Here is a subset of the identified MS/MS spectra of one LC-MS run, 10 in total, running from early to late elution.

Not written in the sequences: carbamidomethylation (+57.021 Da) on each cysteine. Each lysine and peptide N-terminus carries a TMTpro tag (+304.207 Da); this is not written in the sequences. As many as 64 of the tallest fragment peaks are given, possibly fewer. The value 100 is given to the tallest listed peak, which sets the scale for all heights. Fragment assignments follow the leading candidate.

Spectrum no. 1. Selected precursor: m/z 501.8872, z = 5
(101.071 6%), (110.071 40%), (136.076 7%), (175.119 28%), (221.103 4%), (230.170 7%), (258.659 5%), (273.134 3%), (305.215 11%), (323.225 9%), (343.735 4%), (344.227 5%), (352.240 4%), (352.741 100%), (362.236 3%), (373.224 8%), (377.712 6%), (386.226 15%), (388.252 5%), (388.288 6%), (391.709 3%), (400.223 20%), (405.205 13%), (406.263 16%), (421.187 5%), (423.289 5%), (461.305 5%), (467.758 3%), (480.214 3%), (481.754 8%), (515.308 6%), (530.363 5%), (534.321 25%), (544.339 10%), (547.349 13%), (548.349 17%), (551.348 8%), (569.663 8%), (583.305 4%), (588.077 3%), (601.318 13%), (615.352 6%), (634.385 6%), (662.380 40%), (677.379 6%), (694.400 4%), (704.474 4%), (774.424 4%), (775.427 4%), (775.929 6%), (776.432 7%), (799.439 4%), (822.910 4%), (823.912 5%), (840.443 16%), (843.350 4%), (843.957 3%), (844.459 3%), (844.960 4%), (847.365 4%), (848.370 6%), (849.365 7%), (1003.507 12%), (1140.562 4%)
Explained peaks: y1 175.119, y3 704.474, y3^2 352.741, y7^3 515.308, y8^3 569.663, y9^3 615.352, b1 406.263, b2 534.321, b3 662.380, b4 799.439, b4^2 400.223, b5^2 481.754, b8^2 843.957, b9^3 601.318, y3-NH3^2 344.227, b4-NH3^2 391.709, a3 634.385, int. PK 530.363, int. EKD 677.379, int. YEKD 840.443, Imm-Q 101.071, Imm-H 110.071, Imm-Y 136.076, tag ion 305.215, b8^2 isotope 844.459, b8^2 2nd isotope 844.960
Interpretation: TQQHYYEKDPKR
Chance of being right: 99%
Molecular formula: C94[13C]21H180N24[15N]6O31
Intensity explained: 62%
Measured neutral mass: 2504.400 Da

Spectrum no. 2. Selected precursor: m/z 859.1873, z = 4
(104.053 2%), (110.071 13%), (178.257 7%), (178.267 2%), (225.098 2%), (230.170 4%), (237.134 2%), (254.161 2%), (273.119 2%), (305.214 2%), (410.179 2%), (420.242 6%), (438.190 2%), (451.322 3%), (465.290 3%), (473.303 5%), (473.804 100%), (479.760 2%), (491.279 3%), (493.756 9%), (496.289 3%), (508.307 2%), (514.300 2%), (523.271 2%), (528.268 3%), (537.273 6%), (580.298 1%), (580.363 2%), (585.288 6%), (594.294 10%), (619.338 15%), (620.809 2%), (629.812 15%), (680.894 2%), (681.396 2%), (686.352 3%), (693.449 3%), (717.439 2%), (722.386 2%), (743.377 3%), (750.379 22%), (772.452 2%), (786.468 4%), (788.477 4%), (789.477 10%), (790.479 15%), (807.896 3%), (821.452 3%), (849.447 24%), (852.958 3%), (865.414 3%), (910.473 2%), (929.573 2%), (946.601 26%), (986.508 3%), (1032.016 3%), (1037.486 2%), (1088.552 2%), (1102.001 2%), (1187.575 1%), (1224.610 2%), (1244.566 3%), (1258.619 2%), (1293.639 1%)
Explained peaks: y1 451.322, y2 580.363, y3 693.449, y5 946.601, y5^2 473.804, y9^2 680.894, y12^2 852.958, y13^2 910.473, y15^2 1032.016, y16^2 1088.552, y19^2 1224.610, b1 420.242, b2 491.279, b3 619.338, b4 750.379, b5 849.447, b6 986.508, b6^2 493.756, b7^2 537.273, b8 1187.575, b8^2 594.294, b9 1258.619, b9^2 629.812, b10^2 686.352, b11^2 743.377, b12^2 807.896, b13^2 865.414, b16^2 1037.486, b17^2 1102.001, b20^2 1244.566, y5-NH3 929.573, y5-NH3^2 465.290, b7-H2O^2 528.268, b8-H2O^2 585.288, b9-H2O^2 620.809, a4 722.386, a5 821.452, int. HS 225.098, int. VH 237.134, int. PR 254.161, int. SNA 273.119, int. HSNA 410.179, int. PRLE 496.289, Imm-M 104.053, Imm-H 110.071, tag ion 305.214, y9^2 isotope 681.396
Interpretation: DAQMVHSNALNEDTQDELGDPRLEK
Chance of being right: 99%
Molecular formula: C131[13C]14H235N37[15N]4O52S
Intensity explained: 83%
Measured neutral mass: 3432.720 Da

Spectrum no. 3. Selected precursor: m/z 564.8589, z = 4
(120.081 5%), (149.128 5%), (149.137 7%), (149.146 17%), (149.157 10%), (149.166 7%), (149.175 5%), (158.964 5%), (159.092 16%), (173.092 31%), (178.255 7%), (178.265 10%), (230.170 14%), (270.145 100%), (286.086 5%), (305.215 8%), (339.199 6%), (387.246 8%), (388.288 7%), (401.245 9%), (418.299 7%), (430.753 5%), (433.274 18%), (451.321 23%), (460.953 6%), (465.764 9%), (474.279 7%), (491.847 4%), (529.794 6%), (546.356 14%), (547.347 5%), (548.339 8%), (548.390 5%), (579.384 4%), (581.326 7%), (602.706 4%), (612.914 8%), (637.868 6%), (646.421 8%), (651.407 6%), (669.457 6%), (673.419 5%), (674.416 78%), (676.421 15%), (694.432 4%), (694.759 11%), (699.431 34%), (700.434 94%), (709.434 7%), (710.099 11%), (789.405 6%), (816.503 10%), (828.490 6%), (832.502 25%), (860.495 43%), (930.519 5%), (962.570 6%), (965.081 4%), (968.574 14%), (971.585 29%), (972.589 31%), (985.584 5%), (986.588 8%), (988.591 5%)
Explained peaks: y1 451.321, y3^2 491.847, y4^2 548.390, y5^2 612.914, y6^2 669.457, y9^3 579.384, b3^2 339.199, b7^2 581.326, b8^2 637.868, b10^3 602.706, b4-NH3 789.405, tag ion 305.215
Interpretation: SERELLEIVKK
Chance of being right: 90%
Molecular formula: C83[13C]21H181N19[15N]6O28
Intensity explained: 10%
Measured neutral mass: 2255.406 Da

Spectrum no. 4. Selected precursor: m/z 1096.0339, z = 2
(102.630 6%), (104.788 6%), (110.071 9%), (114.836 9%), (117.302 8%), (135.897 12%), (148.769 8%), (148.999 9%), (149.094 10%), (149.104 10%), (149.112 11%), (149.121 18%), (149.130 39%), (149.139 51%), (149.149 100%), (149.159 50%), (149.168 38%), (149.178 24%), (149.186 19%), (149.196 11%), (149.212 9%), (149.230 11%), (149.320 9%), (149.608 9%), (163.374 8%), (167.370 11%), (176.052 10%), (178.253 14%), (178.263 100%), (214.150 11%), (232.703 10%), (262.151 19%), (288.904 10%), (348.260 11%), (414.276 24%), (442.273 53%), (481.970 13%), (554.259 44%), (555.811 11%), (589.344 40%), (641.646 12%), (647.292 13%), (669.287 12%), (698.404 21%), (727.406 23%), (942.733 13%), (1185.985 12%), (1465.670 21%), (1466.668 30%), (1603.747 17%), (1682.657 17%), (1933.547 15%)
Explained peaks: y2 262.151, y4 554.259, y5 669.287, y11 1465.670, b1 442.273, b2 589.344, a1 414.276, a3 698.404, Imm-H 110.071, y11 isotope 1466.668
Interpretation: HFHPLFEYFDYESR
Chance of being right: 90%
Molecular formula: C99[13C]7H140N22[15N]2O27
Intensity explained: 25%
Measured neutral mass: 2190.053 Da

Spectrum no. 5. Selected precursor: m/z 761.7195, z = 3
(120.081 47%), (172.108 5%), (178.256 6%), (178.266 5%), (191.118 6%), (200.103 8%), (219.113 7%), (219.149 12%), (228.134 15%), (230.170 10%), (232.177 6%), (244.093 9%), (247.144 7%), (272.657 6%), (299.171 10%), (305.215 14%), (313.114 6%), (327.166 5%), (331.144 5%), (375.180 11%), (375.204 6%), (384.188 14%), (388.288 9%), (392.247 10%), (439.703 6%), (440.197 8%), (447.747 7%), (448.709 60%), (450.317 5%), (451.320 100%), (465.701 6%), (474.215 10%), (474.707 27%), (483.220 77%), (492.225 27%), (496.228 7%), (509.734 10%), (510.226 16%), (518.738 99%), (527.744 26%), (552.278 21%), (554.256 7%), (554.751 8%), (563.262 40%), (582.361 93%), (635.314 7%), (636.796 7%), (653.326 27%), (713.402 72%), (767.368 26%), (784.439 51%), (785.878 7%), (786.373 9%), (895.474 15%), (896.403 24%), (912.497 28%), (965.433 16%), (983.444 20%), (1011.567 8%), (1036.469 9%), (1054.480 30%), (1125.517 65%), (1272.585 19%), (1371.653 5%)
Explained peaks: y1 451.320, y2 582.361, y3 713.402, y4 784.439, y5 912.497, y6 1011.567, b1 392.247, b2 552.278, b3 653.326, b4 767.368, b5 896.403, b6 983.444, b7 1054.480, b8 1125.517, b9 1272.585, b10 1371.653, y5-NH3 895.474, b3-H2O 635.314, b6-H2O 965.433, b7-H2O 1036.469, int. QA-CO 172.108, int. AF-CO 191.118, int. QA 200.103, int. AF 219.113, int. FV-CO 219.149, int. VQ 228.134, int. NE 244.093, int. FV 247.144, int. VQA 299.171, int. QAM 331.144, int. FVQ 375.204, Imm-F 120.081, tag ion 305.215
Interpretation: SCTNESAAFVQAMMK
Chance of being right: 99%
Molecular formula: C84[13C]14H161N21[15N]4O30S3
Intensity explained: 59%
Measured neutral mass: 2282.137 Da

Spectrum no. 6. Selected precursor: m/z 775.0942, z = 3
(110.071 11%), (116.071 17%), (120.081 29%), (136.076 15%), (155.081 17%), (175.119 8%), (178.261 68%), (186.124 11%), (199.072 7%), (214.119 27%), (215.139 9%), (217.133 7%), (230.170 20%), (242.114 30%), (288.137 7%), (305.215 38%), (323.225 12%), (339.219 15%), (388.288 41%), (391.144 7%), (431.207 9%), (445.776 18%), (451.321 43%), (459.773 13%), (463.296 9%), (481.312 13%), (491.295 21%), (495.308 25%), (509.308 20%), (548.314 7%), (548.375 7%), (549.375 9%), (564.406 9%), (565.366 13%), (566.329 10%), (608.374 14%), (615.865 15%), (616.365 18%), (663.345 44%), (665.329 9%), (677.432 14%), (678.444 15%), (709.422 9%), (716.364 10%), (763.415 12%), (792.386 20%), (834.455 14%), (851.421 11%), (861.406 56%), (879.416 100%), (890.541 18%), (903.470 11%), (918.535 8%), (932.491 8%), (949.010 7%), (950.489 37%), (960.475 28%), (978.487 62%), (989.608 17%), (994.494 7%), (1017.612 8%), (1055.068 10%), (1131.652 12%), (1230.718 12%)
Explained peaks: y1 116.071, y2 215.139, b1 491.295, b2 548.314, b3 663.345, b4 792.386, b5 879.416, b6 978.487, b14^2 1055.068, y9-H2O 1230.718, y9-H2O^2 615.865, b5-H2O 861.406, b6-H2O 960.475, a1 463.296, a5 851.421, a6 950.489, int. PGS 242.114, int. PFK 677.432, int. PFKVN 890.541, int. PGSPFK 918.535, int. PFKVNV 989.608, Imm-F 120.081, tag ion 305.215, y9-H2O^2 isotope 616.365
Interpretation: WGDESVPGSPFKVNVP
Chance of being right: 99%
Molecular formula: C95[13C]14H165N21[15N]4O30
Intensity explained: 51%
Measured neutral mass: 2322.261 Da

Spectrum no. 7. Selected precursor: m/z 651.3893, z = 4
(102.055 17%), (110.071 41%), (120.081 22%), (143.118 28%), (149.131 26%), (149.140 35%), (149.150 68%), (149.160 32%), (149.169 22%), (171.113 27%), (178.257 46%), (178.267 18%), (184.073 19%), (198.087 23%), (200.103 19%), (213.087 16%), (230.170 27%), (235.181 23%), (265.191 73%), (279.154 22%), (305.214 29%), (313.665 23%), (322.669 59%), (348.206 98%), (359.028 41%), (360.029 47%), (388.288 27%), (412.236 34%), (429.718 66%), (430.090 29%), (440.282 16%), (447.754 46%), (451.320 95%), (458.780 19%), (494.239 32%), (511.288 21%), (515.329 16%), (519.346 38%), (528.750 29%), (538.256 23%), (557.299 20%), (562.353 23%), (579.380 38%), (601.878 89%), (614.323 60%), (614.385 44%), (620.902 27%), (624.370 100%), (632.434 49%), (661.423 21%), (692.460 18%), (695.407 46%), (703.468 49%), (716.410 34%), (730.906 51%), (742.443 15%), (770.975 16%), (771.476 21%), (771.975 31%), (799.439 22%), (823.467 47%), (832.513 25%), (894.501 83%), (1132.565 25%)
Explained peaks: y1 451.320, y2 579.380, y3 692.460, y8^2 770.975, y13^3 695.407, b2 519.346, b3 632.434, b4 703.468, b5 832.513, y2-NH3 562.353, Imm-E 102.055, tag ion 305.214, y8^2 isotope 771.476, y8^2 2nd isotope 771.975
Interpretation: TILAETEGMLKDLQK
Chance of being right: 99%
Molecular formula: C97[13C]21H203N21[15N]6O34S
Intensity explained: 21%
Measured neutral mass: 2601.528 Da

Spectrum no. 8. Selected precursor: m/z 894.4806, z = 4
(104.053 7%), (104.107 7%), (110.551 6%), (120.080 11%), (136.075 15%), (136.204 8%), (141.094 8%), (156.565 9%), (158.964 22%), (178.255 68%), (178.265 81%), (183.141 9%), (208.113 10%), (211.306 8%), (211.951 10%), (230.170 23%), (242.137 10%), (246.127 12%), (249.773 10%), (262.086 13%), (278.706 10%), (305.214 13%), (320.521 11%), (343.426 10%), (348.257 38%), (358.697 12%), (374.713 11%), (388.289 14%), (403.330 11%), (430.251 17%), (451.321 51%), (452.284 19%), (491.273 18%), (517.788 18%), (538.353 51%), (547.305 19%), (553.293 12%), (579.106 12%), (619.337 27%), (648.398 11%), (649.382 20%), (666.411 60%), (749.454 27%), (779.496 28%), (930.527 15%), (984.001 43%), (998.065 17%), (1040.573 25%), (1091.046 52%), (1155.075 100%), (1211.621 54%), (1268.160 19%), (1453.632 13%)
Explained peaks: y1 451.321, y2 538.353, y3 666.411, y4 779.496, y6 1040.573, b1 452.284, b4 749.454, b16^2 984.001, b18^2 1091.046, b19^2 1155.075, b20^2 1211.621, b21^2 1268.160, y3-H2O 648.398, y3-NH3 649.382, int. TC 262.086, Imm-M 104.053, Imm-F 120.080, tag ion 305.214
Interpretation: FSPLMTAEGLGTRGEDVDQLITCIQSK
Chance of being right: 90%
Molecular formula: C142[13C]14H258N36[15N]4O50S2
Intensity explained: 50%
Measured neutral mass: 3573.893 Da

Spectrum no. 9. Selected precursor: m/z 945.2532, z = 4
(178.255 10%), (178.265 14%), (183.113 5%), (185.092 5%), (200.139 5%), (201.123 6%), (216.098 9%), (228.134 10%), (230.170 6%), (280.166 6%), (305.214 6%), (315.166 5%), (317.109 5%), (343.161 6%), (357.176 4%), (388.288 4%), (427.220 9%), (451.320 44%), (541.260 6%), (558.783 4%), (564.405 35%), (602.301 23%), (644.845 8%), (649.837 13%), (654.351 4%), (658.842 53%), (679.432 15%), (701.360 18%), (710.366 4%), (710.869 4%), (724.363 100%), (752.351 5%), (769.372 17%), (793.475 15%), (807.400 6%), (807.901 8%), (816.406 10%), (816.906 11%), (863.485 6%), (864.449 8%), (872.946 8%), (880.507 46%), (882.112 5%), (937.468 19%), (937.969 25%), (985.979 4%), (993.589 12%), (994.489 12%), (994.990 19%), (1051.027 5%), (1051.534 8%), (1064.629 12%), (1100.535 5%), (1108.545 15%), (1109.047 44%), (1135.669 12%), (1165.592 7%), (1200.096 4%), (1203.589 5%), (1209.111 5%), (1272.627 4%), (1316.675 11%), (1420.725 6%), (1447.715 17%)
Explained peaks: y1 451.320, y2 564.405, y3 679.432, y4 793.475, y5 880.507, y6 993.589, y7 1064.629, y8 1135.669, b8^2 558.783, b9 1203.589, b9^2 602.301, b10 1316.675, b10^2 658.842, b11 1447.715, b11^2 724.363, b13^2 816.406, b14^2 872.946, b15^2 937.468, b16^2 994.489, b17^2 1051.027, b18^2 1108.545, b21^2 1272.627, y5-NH3 863.485, b10-H2O^2 649.837, b13-H2O^2 807.400, b16-NH3^2 985.979, b20-NH3^2 1200.096, int. SL-H2O 183.113, int. PS 185.092, int. NL-CO 200.139, int. SL 201.123, int. SQ 216.098, int. NL 228.134, int. SQV 315.166, int. SND 317.109, int. NLD 343.161, int. LEN 357.176, int. PSLE 427.220, int. PSLEN 541.260, int. PSLENL 654.351, tag ion 305.214, b13-H2O^2 isotope 807.901, b13^2 isotope 816.906, b15^2 isotope 937.969, b16^2 isotope 994.990, b17^2 isotope 1051.534
Interpretation: RSYSSSSGSLMPSLENLDLSQVAAISNDLK
Chance of being right: 99%
Molecular formula: C149[13C]14H271N39[15N]4O56S
Intensity explained: 79%
Measured neutral mass: 3776.984 Da

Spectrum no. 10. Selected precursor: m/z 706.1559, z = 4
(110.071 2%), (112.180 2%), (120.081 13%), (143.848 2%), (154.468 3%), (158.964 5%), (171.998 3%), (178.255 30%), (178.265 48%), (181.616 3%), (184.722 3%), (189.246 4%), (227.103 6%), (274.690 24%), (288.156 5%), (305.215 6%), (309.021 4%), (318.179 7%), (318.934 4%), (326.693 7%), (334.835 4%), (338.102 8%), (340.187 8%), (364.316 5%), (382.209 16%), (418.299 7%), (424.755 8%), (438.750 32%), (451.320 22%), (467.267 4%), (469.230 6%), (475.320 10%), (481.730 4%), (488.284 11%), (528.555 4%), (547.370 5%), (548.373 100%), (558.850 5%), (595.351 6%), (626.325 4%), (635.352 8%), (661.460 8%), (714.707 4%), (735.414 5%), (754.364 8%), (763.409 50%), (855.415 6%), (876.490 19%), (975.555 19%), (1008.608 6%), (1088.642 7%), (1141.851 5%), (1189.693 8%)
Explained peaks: y1 451.320, y2 548.373, y2^2 274.690, y3 661.460, y6 1008.608, b1 418.299, b2 475.320, b3 635.352, b4 763.409, b5 876.490, b6 975.555, b7 1088.642, b8 1189.693, a4 735.414, int. PE 227.103, int. PEL 340.187, int. PELE 469.230, Imm-F 120.081, tag ion 305.215
Interpretation: LGCQIVLTPELEGVEFALPK
Chance of being right: 99%
Molecular formula: C117[13C]14H215N25[15N]4O36S
Intensity explained: 55%
Measured neutral mass: 2820.594 Da

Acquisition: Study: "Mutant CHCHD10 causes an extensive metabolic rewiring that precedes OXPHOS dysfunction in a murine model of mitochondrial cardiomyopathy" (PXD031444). Organism(s): Mus musculus. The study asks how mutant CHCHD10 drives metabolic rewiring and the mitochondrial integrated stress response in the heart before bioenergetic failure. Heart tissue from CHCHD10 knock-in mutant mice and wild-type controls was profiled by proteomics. Sample conditions: material: heart. The proteins had been digested by trypsin. Run on Orbitrap Fusion Lumos, fragmented with HCD.